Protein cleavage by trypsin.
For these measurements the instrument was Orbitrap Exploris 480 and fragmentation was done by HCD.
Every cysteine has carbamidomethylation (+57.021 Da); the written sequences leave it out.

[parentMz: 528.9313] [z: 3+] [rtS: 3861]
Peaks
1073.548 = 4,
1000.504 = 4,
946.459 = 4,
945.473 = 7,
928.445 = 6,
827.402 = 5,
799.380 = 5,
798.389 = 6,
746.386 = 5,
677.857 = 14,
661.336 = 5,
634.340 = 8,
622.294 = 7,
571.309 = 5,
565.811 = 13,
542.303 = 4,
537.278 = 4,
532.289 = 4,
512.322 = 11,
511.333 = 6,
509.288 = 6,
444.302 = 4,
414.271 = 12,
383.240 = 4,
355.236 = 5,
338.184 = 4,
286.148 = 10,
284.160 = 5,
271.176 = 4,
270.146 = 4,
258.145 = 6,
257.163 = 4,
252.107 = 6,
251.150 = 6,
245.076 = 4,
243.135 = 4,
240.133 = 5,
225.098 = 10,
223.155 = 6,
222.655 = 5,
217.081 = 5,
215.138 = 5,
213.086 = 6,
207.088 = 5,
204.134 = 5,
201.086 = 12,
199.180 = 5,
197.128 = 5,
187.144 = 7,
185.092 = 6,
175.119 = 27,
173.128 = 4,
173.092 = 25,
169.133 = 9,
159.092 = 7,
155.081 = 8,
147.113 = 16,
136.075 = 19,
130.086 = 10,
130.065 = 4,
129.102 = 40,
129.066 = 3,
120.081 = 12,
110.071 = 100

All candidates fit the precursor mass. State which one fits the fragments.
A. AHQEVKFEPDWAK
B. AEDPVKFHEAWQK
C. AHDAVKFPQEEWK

Answer: B

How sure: 99%
Explained peaks: 110.071 imm. H, 120.081 imm. F, 129.102 y1-H2O, 130.086 y1-NH3, 147.113 y1, 159.092 imm. W, 173.092 a2, 201.086 b2, 257.163 y2-H2O, 258.145 y2-NH3, 532.289 y4, 537.278 y8++, 661.336 y5, 798.389 y6, 1073.548 y8